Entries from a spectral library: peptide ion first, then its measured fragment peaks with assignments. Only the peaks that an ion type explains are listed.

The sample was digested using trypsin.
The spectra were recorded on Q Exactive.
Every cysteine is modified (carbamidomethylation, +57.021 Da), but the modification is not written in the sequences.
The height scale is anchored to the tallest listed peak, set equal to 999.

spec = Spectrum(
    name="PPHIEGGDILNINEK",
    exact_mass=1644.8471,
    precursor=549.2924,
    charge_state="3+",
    peakList=[(102.054, 82, "E immonium"), (110.072, 267, "H immonium"), (115.051, 18, "internal-GG"), (129.103, 263, "y1-H2O"), (130.087, 50, "y1-NH3"), (147.113, 90, "y1"), (195.113, 19, "b2"), (200.140, 169, "internal-LN-CO"), (207.125, 11, "internal-PH-CO"), (216.098, 14, "internal-NE-CO"), (223.156, 83, "internal-HI-CO"), (226.083, 25, "internal-NE-H2O"), (228.135, 207, "internal-LN"), (230.079, 13, "internal-GGD"), (235.120, 109, "internal-PH"), (243.134, 12, "internal-IE"), (244.093, 60, "internal-NE"), (251.151, 86, "internal-HI"), (258.145, 97, "y2-H2O"), (276.157, 73, "y2"), (286.140, 10, "internal-GDI"), (332.172, 74, "b3"), (342.178, 29, "internal-NIN"), (348.202, 17, "internal-PHI"), (357.177, 10, "internal-INE"), (373.172, 112, "y3-NH3"), (390.199, 250, "y3"), (417.259, 54, "a4"), (445.257, 93, "b4"), (471.220, 14, "internal-NINE"), (477.248, 16, "internal-PHIE"), (503.284, 120, "y4"), (556.288, 86, "b5-H2O"), (574.304, 82, "b5"), (599.312, 13, "y5-H2O"), (600.300, 78, "y5-NH3"), (617.327, 297, "y5"), (631.325, 13, "b6"), (688.337, 38, "b7"), (730.408, 191, "y6"), (785.357, 36, "b8-H2O"), (803.370, 999, "b8"), (888.454, 50, "a9"), (898.443, 11, "b9-H2O"), (916.452, 193, "b9")]
)
Certainty: high, 99%

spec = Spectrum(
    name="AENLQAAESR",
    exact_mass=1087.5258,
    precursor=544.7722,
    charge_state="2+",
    peakList=[(101.071, 50, "Q immonium"), (102.056, 285, "E immonium"), (112.088, 51, "R-NH3 immonium"), (115.087, 57, "internal-AA-CO"), (143.082, 47, "internal-AA"), (158.093, 112, "y1-NH3"), (172.109, 22, "internal-QA-CO"), (173.092, 697, "a2"), (175.119, 237, "y1"), (183.078, 18, "b2-H2O"), (200.104, 28, "internal-QA"), (200.140, 315, "internal-NL-CO"), (201.088, 774, "b2"), (226.083, 77, "internal-EN-H2O"), (228.134, 106, "internal-NL"), (242.151, 28, "internal-LQ"), (244.093, 100, "internal-EN"), (245.125, 127, "y2-NH3"), (262.152, 663, "y2"), (270.108, 16, "internal-AES-H2O"), (287.135, 20, "a3"), (288.118, 16, "internal-AES"), (297.120, 55, "b3-H2O"), (313.188, 15, "internal-LQA"), (315.130, 447, "b3"), (322.658, 14, "y6-NH3++"), (356.194, 56, "internal-NLQ"), (391.193, 97, "y3"), (410.205, 15, "b4-H2O"), (428.213, 70, "b4"), (462.232, 318, "y4"), (516.247, 40, "y5-NH3"), (533.270, 999, "y5"), (643.319, 142, "y6-H2O"), (644.304, 347, "y6-NH3"), (661.328, 949, "y6"), (774.411, 488, "y7"), (871.424, 86, "y8-NH3"), (888.455, 499, "y8")]
)
Certainty: high, 99%

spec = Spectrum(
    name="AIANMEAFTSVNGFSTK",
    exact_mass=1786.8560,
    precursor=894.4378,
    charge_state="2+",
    peakList=[(102.056, 40, "E immonium"), (104.054, 98, "M immonium"), (120.081, 258, "F immonium"), (129.103, 193, "y1-H2O"), (130.086, 69, "y1-NH3"), (147.113, 136, "y1"), (157.134, 999, "a2"), (158.093, 81, "internal-AN-CO"), (172.071, 24, "internal-NG"), (185.129, 755, "b2"), (186.088, 450, "internal-AN"), (201.088, 54, "internal-EA"), (218.097, 109, "internal-NM-CO"), (219.113, 24, "internal-AF"), (230.150, 46, "y2-H2O"), (233.096, 52, "internal-ME-CO"), (246.091, 172, "internal-NM"), (248.160, 121, "y2"), (256.166, 199, "b3"), (261.091, 138, "internal-ME"), (299.172, 74, "internal-IAN"), (317.129, 167, "internal-ANM"), (320.162, 23, "internal-AFT"), (332.129, 105, "internal-MEA"), (335.194, 373, "y3"), (353.182, 58, "b4-NH3"), (358.173, 25, "internal-SVNG"), (370.209, 108, "b4"), (375.132, 77, "internal-NME"), (406.175, 30, "internal-NGFS"), (446.170, 100, "internal-ANME"), (482.262, 85, "y4"), (501.250, 69, "b5"), (539.285, 367, "y5"), (636.300, 95, "y6-NH3"), (653.328, 565, "y6"), (752.397, 225, "y7"), (822.394, 36, "y8-NH3"), (839.426, 371, "y8"), (940.475, 489, "y9"), (1070.516, 24, "y10-NH3"), (1087.543, 409, "y10"), (1141.547, 28, "y11-NH3"), (1158.579, 272, "y11"), (1269.602, 48, "y12-H2O"), (1287.620, 244, "y12")]
)
Certainty: high, 99%